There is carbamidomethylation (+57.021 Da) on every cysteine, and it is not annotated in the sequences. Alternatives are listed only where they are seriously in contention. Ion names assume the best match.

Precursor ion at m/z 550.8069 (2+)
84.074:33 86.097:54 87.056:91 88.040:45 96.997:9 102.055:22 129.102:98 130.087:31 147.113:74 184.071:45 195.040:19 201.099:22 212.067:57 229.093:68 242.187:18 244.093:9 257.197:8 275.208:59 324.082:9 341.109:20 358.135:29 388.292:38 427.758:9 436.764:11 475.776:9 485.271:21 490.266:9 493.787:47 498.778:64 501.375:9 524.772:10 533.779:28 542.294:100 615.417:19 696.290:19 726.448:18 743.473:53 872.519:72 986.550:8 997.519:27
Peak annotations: 147.113 (y1+ +K) | 275.208 (y2+ +K) | 388.292 (y3+ +L) | 501.375 (y4+ +I) | 615.417 (y5+ +N) | 743.473 (y6+ +Q) | 872.519 (y7+ +E) | 436.764 (y7++) | 493.787 (y8++ +N) | 229.093 (b2+ +NN) | 358.135 (b3+ +E) | 129.102 (y1-H2O+) | 130.087 (y1-NH3+) | 257.197 (y2-H2O+) | 726.448 (y6-NH3+) | 427.758 (y7-H2O++) | 485.271 (y8-NH3++) | 212.067 (b2-NH3+) | 341.109 (b3-NH3+) | 696.290 (b6-NH3+) | 87.056 (a1+) | 201.099 (a2+) | 542.294 (precursor-NH3++) | 242.187 (internal-LK) | 244.093 (internal-NE) | 86.097 (imm L/I) | 102.055 (imm E)
Match: NNEQNILKK [0.99]
Mods: none
Monoisotopic mass: 1099.5986 Da
Error: +0.6 ppm
Intensity explained: 77%
Bond coverage: 8 of 8
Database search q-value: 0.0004

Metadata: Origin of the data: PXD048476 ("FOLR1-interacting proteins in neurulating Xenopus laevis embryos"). The sample analysed here came from Xenopus laevis. The sample was digested using trypsin. Instrument: Q Exactive.